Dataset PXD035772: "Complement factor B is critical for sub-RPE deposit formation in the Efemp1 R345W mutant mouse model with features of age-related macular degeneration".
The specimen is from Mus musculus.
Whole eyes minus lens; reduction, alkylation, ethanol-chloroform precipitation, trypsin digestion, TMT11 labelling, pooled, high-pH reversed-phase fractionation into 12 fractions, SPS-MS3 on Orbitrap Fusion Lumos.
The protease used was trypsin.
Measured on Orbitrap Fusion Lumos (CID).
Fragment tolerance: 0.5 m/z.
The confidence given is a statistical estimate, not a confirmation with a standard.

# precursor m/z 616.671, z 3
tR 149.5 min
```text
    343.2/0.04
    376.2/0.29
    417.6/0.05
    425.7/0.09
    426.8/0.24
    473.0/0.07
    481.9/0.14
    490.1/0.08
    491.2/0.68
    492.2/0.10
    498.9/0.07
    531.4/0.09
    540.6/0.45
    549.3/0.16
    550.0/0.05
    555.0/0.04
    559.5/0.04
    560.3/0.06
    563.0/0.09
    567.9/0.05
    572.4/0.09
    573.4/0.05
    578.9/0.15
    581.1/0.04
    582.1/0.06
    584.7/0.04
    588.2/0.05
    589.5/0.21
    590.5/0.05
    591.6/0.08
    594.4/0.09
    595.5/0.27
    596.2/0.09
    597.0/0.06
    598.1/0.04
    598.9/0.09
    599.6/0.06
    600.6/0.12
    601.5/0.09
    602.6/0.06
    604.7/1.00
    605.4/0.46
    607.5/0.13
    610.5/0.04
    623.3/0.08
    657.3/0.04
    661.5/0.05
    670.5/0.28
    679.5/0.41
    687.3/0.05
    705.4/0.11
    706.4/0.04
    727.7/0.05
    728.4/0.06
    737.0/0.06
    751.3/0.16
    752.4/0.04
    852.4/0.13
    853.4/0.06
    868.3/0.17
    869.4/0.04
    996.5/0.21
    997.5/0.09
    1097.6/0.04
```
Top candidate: [+229.1629]-IW[+3.9949]ATYQTM[+15.9949]LDK[+229.1629]
P(correct): 70%
Other possibilities: none of these (30%)
Ions assigned: 376.2 -> y1, 491.2 -> y2, 751.3 -> y4, 852.4 -> y5, 426.8 -> y5^2, 572.4 -> y7^2, 343.2 -> b1, 705.4 -> b4, 868.3 -> b5, 996.5 -> b6, 1097.6 -> b7, 549.3 -> b7^2, 679.5 -> b9^2, 481.9 -> y6-18^2, 687.3 -> b4-18, 425.7 -> b5-18^2, 540.6 -> b7-18^2, 492.2 -> y2 iso1, 706.4 -> b4 iso1, 752.4 -> y4 iso1, 853.4 -> y5 iso1, 869.4 -> b5 iso1, 997.5 -> b6 iso1